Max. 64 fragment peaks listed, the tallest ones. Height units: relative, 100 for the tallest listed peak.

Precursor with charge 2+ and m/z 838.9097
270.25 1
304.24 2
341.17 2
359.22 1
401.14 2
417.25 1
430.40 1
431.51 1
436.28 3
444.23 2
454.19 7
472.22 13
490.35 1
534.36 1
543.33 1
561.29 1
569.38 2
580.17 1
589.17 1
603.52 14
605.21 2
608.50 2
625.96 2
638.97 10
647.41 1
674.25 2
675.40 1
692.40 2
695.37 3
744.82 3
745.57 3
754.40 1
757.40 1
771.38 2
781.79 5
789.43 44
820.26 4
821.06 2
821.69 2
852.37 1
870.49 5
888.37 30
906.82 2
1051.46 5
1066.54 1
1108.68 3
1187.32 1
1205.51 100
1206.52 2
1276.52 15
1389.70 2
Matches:
  STVIAPGYVPSDADER | 99%
Mods: none
Elemental formula: C72H113N19O27
Monoisotopic mass: 1675.8053 Da
Precursor mass error: -0.3 ppm
Matched intensity: 80%
Stretches of unproven order: S1-T2, V9-P10, S11-R16
Peak labels:
692.40 → y6
888.37 → y8
1051.46 → y9
1108.68 → y10
1205.51 → y11
603.52 → y11^2+
1276.52 → y12
638.97 → y12^2+
695.37 → y13^2+
744.82 → y14^2+
472.22 → b5
674.25 → y6-18
454.19 → b5-18
444.23 → a5
789.43 → b8 or y7
675.40 → y6-18 iso1
1206.52 → y11 iso1

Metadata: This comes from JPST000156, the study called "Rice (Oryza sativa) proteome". Organism of origin: Oryza sativa. Sample conditions: material: undifferentiated cultured cells; extract: tryptic digest. The protease used was trypsin. The peptides were measured on LTQ Orbitrap. Low-resolution MS/MS; allow 0.5 m/z on fragment masses.